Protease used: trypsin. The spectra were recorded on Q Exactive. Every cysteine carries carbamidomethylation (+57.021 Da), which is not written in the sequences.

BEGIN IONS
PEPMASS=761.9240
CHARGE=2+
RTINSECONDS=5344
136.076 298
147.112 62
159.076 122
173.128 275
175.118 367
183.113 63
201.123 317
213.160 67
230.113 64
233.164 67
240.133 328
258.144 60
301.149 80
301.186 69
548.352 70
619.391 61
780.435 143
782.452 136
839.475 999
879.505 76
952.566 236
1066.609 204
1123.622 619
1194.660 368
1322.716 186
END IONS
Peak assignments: y1 +R (175.118), y4 +LLF (548.352), y5 +A (619.391), y6 +Y (782.452), y7 +G (839.475), y8 +I (952.566), y9 +N (1066.609), y10 +G (1123.622), y11 +A (1194.660), y13 +GA (1322.716), b2 +VT (201.123), b3 +G (258.144), b2-H2O (183.113), b3-H2O (240.133), a2 (173.128), internal TG (159.076), internal TGA (230.113), internal TGAA (301.149), immonium Y (136.076)
Shortlist:
#1 VTGAAGNIGYALLFR [99%]
Modifications: none
Monoisotopic mass: 1521.8304 Da
Explained intensity: 91%
Bonds covered: 11 of 14
Order not fixed by the main ion series: V1-T2, L12-F14